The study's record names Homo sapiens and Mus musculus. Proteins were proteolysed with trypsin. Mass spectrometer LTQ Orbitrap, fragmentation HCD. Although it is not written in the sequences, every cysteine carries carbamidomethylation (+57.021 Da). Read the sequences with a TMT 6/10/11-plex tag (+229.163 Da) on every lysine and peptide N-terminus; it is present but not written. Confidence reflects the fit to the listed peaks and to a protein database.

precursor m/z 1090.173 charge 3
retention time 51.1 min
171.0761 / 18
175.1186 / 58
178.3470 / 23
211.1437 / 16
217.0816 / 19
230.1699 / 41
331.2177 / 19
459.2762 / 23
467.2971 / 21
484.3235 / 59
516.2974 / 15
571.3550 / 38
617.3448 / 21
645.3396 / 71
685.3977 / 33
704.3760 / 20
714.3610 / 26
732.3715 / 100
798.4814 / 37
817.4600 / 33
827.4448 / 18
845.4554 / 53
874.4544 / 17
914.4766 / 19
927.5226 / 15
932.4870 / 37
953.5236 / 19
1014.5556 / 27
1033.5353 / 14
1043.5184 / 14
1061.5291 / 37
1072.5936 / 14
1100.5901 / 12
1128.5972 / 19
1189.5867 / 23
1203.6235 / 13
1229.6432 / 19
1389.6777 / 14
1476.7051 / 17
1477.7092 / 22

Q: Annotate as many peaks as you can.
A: 175.1186 (y(1)+) | 211.1437 (int. PL) | 217.0816 (int. ES) | 230.1699 (cleaved tag) | 331.2177 (b(1)+) | 459.2762 (b(2)+) | 467.2971 (y(4)-NH3+) | 484.3235 (y(4)+) | 516.2974 (b(3)+) | 571.3550 (y(5)+) | 617.3448 (a(4)+) | 645.3396 (b(4)+) | 685.3977 (y(6)+) | 704.3760 (a(5)+) | 714.3610 (b(5)-H2O+) | 732.3715 (b(5)+) | 798.4814 (y(7)+) | 817.4600 (a(6)+) | 827.4448 (b(6)-H2O+) | 845.4554 (b(6)+) | 914.4766 (b(7)-H2O+) | 927.5226 (y(8)+) | 932.4870 (b(7)+) | 1014.5556 (y(9)+) | 1033.5353 (a(8)+) | 1043.5184 (b(8)-H2O+) | 1061.5291 (b(8)+) | 1128.5972 (y(10)+) | 1189.5867 (b(9)+) | 1229.6432 (y(11)+) | 1389.6777 (y(12)+) | 1476.7051 (y(13)+) | 1477.7092 (y(13)+ isotope)

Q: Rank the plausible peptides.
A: TQGESISEQGSTDNESCTNSELNSPLVR (0.99)